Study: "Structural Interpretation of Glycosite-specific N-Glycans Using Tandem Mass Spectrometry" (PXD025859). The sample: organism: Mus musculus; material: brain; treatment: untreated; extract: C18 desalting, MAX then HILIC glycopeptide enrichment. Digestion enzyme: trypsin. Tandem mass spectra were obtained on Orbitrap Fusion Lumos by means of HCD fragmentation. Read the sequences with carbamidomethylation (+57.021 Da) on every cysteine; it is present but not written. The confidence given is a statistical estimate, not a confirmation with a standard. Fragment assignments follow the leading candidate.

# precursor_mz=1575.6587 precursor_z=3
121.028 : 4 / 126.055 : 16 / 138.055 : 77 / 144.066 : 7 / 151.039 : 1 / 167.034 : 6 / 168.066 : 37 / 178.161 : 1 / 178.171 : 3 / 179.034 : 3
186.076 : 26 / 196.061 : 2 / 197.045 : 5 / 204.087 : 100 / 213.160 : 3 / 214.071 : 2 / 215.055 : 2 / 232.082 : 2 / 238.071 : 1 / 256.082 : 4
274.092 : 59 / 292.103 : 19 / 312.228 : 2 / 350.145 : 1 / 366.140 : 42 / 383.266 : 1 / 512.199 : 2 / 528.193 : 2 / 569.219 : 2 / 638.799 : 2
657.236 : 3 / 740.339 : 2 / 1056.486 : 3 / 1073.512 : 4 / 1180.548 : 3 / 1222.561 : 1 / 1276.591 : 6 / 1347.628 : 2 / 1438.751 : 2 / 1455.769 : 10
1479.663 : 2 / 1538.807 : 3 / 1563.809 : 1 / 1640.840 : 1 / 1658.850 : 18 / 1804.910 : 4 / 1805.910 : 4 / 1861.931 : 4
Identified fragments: 138.055 (ox HexNAc fragment), 144.066 (ox HexNAc fragment), 168.066 (ox HexNAc-2H2O), 186.076 (ox HexNAc-H2O), 204.087 (ox HexNAc), 213.160 (b2), 274.092 (ox NeuAc-H2O), 292.103 (ox NeuAc), 312.228 (b3), 366.140 (ox HexHexNAc), 383.266 (b4), 512.199 (ox HexHexNAcFuc), 528.193 (ox Hex2HexNAc), 657.236 (ox HexHexNAcNeuAc), 1056.486 (y10-NH3), 1073.512 (y10), 1455.769 (Y0), 1658.850 (Y1), 1804.910 (Y1+Fuc), 1805.910 (Y1+Fuc 13C), 1861.931 (Y2)
Interpretation: VLVAPPSEEANTTK carrying about 3268 Da of N-glycan of unsettled composition, taking the precursor as the M+1 isotope peak
Confidence: good